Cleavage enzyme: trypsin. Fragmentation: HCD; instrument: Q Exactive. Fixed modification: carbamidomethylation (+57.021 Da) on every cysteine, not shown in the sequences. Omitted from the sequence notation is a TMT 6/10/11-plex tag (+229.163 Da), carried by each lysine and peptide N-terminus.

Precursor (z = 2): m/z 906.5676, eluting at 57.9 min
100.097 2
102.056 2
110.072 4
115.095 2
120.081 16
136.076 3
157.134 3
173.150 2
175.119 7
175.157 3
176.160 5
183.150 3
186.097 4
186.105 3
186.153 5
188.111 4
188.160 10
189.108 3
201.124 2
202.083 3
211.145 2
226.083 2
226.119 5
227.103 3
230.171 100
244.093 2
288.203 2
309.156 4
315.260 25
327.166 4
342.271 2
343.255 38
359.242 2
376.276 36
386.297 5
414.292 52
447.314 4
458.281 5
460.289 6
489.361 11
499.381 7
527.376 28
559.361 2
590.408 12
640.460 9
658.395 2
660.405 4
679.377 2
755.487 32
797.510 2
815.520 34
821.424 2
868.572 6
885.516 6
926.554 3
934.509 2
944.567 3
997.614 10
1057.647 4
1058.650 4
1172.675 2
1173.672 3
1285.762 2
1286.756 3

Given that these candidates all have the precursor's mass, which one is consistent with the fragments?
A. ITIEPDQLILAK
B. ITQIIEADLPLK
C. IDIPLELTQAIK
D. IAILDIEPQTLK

Which one? D, IAILDIEPQTLK.

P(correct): 99%
Peak identities: 102.056 (E immonium), 226.119 (internal PQ), 227.103 (internal EP), 230.171 (intact tag), 309.156 (internal PQT-H2O), 315.260 (a1+), 327.166 (internal PQT), 343.255 (b1+), 376.276 (y1+), 386.297 (a2+), 414.292 (b2+), 489.361 (y2+), 499.381 (a3+), 527.376 (b3+), 590.408 (y3+), 640.460 (b4+), 755.487 (b5+), 797.510 (y5-H2O+), 815.520 (y5+), 868.572 (b6+), 926.554 (y6-H2O+), 944.567 (y6+), 997.614 (b7+), 1057.647 (y7+), 1058.650 (y7+ isotope), 1172.675 (y8+), 1173.672 (y8+ isotope), 1285.762 (y9+), 1286.756 (y9+ isotope)